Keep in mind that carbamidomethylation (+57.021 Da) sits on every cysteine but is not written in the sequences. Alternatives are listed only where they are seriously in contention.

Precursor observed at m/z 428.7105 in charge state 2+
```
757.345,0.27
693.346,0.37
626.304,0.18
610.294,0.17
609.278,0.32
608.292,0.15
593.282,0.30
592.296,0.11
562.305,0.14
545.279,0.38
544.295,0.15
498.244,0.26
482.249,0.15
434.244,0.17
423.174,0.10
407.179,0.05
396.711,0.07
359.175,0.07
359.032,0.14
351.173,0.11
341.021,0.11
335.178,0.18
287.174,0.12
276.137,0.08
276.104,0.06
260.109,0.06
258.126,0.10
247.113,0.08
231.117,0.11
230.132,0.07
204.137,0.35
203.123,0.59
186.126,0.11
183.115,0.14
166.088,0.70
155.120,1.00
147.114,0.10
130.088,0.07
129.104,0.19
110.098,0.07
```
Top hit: VMQFM[Oxidation]GK
How sure: high, 98%
Next best: nothing close
Modifications: oxidation on M5; Mass error: +9.5 ppm; Explained intensity: 47%; Backbone bonds with an ion: 6 of 6; From protein: Sulfotransferase 1C2 (SULT1C2, O00338); Position in protein: 208-214; Precursor neutral mass: 855.406 Da
Labelled peaks: 203.12 -> a2, 693.35 -> y6-CH4SO, 204.14 -> y2, 609.28 -> y5-NH3, 757.35 -> y6, 498.24 -> y4, 129.10 -> y1-H2O, 626.30 -> y5, 434.24 -> y4-CH4SO, 562.31 -> y5-CH4SO, 287.17 -> y3-CH4SO, 351.17 -> y3, 186.13 -> y2-H2O, 231.12 -> b2, 147.11 -> y1, 423.17 -> internal-QFM[Oxidation], 130.09 -> y1-NH3, 359.18 -> b3, 396.71 -> p-CH4SO++, 407.18 -> internal-MQF

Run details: Taxonomy: Homo sapiens. Digested with trypsin. The experiment used HCD for fragmentation.